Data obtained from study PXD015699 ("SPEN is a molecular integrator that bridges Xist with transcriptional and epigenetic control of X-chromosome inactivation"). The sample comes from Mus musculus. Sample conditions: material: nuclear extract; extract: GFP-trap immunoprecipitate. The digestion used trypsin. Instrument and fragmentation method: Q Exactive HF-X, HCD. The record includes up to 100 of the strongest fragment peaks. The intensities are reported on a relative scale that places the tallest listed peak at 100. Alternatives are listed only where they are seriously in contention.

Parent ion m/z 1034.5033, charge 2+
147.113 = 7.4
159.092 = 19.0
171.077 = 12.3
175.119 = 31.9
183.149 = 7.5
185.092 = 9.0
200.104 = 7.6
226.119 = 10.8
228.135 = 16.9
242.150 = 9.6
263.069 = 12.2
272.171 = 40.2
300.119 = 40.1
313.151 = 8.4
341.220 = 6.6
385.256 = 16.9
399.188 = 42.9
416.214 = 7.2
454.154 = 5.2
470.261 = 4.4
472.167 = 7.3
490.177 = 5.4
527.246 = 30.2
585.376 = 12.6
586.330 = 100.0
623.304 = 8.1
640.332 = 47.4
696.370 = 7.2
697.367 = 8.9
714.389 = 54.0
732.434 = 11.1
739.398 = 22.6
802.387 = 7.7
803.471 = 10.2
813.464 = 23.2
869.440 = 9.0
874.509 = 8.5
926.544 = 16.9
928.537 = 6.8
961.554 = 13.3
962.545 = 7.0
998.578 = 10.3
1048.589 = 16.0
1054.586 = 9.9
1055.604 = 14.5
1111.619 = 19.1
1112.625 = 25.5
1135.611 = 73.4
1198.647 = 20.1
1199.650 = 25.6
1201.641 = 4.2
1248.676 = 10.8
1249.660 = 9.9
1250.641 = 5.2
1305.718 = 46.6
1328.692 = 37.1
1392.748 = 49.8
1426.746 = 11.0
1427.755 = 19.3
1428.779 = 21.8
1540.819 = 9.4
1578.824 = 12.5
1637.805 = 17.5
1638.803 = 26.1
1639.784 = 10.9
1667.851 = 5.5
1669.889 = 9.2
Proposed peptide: TEDGSWSGISSSAAFSIIPR, confident, 99%
Mods: none; Formula: C90H138N24O32; Share of listed intensity explained: 31%; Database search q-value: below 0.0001; Protein: MAX gene-associated protein (Mga, A2AWL7); Location: 2180-2199; Protein's organism: Mus musculus; Measured neutral mass: 2066.992 Da
Fragment assignments:
imm W: 159.092
y1: 175.119
y2: 272.171
y3: 385.256
b5-H2O: 472.167
b5: 490.177
y5: 585.376
y6: 732.434
y7: 803.471
y8: 874.509
y9: 961.554
y10: 1048.589
y11: 1135.611
y12: 1248.676
y13: 1305.718
y14: 1392.748
y15: 1578.824